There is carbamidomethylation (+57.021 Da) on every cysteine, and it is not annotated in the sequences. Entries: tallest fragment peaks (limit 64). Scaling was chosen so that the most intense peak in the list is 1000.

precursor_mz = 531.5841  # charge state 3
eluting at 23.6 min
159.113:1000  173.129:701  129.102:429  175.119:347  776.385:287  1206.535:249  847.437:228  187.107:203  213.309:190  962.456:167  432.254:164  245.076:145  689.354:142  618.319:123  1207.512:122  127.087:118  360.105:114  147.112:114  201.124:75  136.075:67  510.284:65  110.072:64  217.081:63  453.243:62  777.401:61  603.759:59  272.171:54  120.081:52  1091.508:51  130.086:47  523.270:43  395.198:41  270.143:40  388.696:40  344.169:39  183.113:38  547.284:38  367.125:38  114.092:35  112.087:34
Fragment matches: 175.119 (y1) | 432.254 (y3) | 547.284 (y4) | 618.319 (y5) | 689.354 (y6) | 776.385 (y7) | 388.696 (y7²⁺) | 847.437 (y8) | 962.456 (y9) | 1091.508 (y10) | 1206.535 (y11) | 603.759 (y11²⁺) | 187.107 (b2) | 270.143 (b3-H2O) | 159.113 (a2) | 173.129 (int(VT-CO)) | 183.113 (int(VT-H2O)) | 201.124 (int(VT)) | 217.081 (int(DE-CO)) | 245.076 (int(DE)) | 360.105 (int(DED)) | 112.087 (immonium R-NH3)
Leading candidate: SVTVDEDASAADKER - 99%
Modified residues: none; Matched intensity: 72%; Protein match: FGFR1 oncogene partner 2 homolog (DPMN_001201, A0A9D4MI28); Protein positions: 148-162; Organism: Dreissena polymorpha

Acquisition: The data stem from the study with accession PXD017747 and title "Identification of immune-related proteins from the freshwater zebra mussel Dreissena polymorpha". Sample: Dreissena polymorpha. The protein sample was treated with trypsin for digestion. Data were collected on Q Exactive HF.